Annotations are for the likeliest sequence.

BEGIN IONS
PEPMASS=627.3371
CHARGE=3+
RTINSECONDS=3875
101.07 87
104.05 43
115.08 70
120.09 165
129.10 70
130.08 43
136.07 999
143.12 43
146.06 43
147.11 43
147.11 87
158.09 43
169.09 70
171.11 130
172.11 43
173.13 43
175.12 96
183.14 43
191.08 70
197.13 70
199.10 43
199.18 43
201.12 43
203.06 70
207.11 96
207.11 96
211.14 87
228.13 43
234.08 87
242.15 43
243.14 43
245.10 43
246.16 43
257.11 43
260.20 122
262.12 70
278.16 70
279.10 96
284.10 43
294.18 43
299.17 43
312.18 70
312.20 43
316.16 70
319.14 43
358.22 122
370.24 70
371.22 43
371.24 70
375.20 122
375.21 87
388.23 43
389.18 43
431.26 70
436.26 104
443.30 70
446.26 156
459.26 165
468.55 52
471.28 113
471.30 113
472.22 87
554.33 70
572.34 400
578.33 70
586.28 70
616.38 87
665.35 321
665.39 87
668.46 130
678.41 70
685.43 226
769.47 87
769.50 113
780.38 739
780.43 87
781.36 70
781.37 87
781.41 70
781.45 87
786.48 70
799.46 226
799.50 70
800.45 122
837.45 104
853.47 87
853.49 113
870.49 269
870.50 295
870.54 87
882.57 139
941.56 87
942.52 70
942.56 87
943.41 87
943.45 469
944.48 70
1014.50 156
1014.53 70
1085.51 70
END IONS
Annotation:
101.07: imm(Q)
129.10: y1-H2O
136.07: imm(Y)
147.11: y1
171.11: a2
199.10: b2
260.20: y2
294.18: b3-H2O
299.17: internal-INA
312.20: b3
358.22: internal-PLF
370.24: y3-H2O
371.22: y3-NH3
431.26: a4
459.26: b4
471.30: internal-PLFI
554.33: b5-H2O
572.34: b5
685.43: b6
781.45: b7-H2O
799.46: b7
800.45: b7 isotope
853.49: b8-NH3
870.50: b8
941.56: b9
942.56: b9 isotope
Candidates, best first:
1. TPLFIINAAYDSWQIK | confident, 99%
Chemical formula: C90H134N20O24 | Matched intensity: 36% | Observed mass: 1878.989 Da | Order not shown by the fragments: T1-P2, Y10-Q14

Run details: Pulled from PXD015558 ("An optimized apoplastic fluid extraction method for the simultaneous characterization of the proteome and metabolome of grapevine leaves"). Organism of origin: Vitis vinifera. Experimental condition: material: leaf apoplastic fluid; extract: apoplastic proteins, methanol/ammonium acetate precipitated, in-gel trypsin digest. Protease: trypsin. Recorded on TripleTOF 6600.